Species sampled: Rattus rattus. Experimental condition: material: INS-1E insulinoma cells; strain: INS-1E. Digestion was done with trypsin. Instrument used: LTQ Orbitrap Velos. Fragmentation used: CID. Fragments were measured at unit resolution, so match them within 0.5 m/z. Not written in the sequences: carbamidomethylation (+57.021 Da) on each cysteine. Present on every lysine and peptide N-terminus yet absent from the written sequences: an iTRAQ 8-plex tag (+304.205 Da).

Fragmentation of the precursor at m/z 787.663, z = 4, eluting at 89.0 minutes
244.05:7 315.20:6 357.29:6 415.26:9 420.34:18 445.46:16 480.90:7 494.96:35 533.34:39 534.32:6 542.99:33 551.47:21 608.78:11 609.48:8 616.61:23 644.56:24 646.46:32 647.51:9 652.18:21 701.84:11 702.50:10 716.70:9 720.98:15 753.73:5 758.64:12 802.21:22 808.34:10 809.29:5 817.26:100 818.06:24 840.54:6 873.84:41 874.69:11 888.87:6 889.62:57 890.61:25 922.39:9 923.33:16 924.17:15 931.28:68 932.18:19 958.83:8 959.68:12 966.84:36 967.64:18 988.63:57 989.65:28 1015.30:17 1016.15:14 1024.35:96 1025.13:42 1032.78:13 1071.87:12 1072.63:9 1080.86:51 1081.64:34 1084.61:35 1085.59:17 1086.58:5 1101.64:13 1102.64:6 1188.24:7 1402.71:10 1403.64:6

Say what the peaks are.
420.34: b1; 445.46: b5^2; 533.34: b2; 534.32: b2 13C; 542.99: y9^2; 551.47: b7^2; 616.61: y10^2; 646.46: b3; 647.51: b3 13C; 652.18: y11^2; 716.70: y12^2; 720.98: y19^3; 753.73: y20^3; 758.64: b11^2; 802.21: b12^2; 817.26: y14^2; 840.54: y7; 873.84: y15^2; 889.62: b5; 890.61: b5 13C; 923.33: b14^2; 931.28: y16^2; 966.84: y17^2; 988.63: b6; 989.65: b6 13C; 1024.35: y18^2; 1032.78: b16^2; 1080.86: y19^2; 1084.61: y9; 1085.59: y9 13C; 1101.64: b7; 1102.64: b7 13C; 1402.71: b10; 1403.64: b10 13C

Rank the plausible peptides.
DILQDVLDADLSNEAFPFSTHQLVR
Estimated confidence: high

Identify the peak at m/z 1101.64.
m/z 1101.64 represents b7, namely the first 7 residues (DILQDVL), charge 1+.

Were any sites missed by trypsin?
Count: 0.